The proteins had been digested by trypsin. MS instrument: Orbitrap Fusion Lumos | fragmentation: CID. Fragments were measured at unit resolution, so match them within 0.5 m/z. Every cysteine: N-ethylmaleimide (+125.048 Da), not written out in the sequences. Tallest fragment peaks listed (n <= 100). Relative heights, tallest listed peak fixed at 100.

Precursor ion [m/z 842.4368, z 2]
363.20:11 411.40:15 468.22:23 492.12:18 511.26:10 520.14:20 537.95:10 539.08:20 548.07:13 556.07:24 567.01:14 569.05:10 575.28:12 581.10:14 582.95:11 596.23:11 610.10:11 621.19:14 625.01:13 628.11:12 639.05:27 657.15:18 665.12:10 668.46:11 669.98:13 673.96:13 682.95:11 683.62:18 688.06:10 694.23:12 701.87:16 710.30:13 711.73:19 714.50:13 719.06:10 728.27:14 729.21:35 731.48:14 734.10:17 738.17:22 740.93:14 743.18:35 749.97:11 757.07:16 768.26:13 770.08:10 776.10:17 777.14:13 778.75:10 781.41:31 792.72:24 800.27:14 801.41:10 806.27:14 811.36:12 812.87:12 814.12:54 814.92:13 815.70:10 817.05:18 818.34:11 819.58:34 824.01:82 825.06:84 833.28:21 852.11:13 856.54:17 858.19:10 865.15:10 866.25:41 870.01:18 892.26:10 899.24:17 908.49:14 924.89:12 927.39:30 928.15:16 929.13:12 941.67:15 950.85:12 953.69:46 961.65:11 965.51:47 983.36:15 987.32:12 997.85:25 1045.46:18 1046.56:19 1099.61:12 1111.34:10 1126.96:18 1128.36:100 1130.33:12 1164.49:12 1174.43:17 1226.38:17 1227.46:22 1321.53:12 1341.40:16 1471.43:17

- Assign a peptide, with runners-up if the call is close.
  VVGSNVYVQVFESTR
How sure: very high

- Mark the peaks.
  492.12 -> y4; 539.08 -> b6-NH3; 556.07 -> b6; 639.05 -> y5; 738.17 -> y6; 743.18 -> y13^2; 792.72 -> y14^2; 800.27 -> b8-H2O; 818.34 -> b8; 833.28 -> parent-H2O^2; 866.25 -> y7; 965.51 -> y8; 1045.46 -> b10; 1111.34 -> y9-NH3; 1128.36 -> y9; 1174.43 -> b11-H2O; 1227.46 -> y10; 1321.53 -> b12; 1341.40 -> y11

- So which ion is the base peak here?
  It is y9 at m/z 1128.36: the last 9 residues (YVQVFESTR), charge 1+.

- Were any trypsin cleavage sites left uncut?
  None present.

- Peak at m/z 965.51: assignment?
  The peak at m/z 965.51 is the ion y8, which here means the last 8 residues (VQVFESTR), charge 1+.

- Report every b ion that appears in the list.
  b6, b8, b10 and b12.